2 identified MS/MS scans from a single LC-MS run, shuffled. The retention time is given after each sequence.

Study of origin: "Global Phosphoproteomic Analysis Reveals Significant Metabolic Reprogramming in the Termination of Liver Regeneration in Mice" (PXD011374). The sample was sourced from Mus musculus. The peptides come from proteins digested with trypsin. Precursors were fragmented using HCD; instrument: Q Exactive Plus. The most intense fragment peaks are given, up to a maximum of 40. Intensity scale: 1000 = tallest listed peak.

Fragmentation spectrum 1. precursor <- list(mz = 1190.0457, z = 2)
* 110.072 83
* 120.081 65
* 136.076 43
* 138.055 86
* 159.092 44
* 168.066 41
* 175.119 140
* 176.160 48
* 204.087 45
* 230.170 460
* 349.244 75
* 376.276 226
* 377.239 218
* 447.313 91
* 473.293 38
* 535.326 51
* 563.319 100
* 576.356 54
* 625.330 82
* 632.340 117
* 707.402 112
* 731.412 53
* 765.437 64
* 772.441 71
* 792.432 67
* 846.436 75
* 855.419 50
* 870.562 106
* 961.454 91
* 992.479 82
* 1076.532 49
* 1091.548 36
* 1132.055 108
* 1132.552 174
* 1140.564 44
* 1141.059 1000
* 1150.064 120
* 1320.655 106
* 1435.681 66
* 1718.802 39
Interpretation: (tmt)-FWS(ph)VDDTQVHTEYSSLR
Estimated confidence: almost certain
Annotation: 1141.059 [parent-H3PO4^2] | 230.170 [cleaved tag] | 377.239 [b1] | 175.119 [y1] | 632.340 [b3-H3PO4] | 1320.655 [y11] | 563.319 [b2] | 961.454 [b6-H3PO4] | 110.072 [H immonium] | 992.479 [y8] | 625.330 [y5] | 846.436 [b5-H3PO4] | 349.244 [a1] | 1435.681 [y12] | 120.081 [F immonium] | 731.412 [b4-H3PO4] | 535.326 [a2] | 855.419 [y7] | 159.092 [W immonium] | 136.076 [Y immonium] | 1718.802 [y15-H3PO4] | 1091.548 [y9]
RT (min): 51.8

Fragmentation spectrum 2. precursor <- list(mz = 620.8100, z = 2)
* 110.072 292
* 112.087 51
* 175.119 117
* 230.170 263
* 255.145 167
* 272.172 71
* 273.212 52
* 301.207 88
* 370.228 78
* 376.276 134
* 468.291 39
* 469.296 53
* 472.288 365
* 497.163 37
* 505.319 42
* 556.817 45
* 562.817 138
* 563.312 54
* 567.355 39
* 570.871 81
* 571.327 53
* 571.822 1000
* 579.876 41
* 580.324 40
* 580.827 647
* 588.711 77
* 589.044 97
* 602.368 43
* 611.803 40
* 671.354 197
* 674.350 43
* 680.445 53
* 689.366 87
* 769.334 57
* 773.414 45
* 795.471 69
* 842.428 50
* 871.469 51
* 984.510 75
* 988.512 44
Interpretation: (tmt)-AS(ph)VSDLSPR
Estimated confidence: almost certain
Annotation: 571.822 [parent-H3PO4^2] | 472.288 [y4] | 230.170 [cleaved tag] | 671.354 [b5-H3PO4] | 255.145 [y2-NH3] | 175.119 [y1] | 301.207 [b1] | 370.228 [b2-H3PO4] | 272.172 [y2] | 769.334 [b5] | 469.296 [b3-H3PO4] | 273.212 [a1] | 871.469 [b7-H3PO4] | 112.087 [R-NH3 immonium] | 773.414 [y7] | 674.350 [y6] | 611.803 [parent-H2O^2]
RT (min): 39.4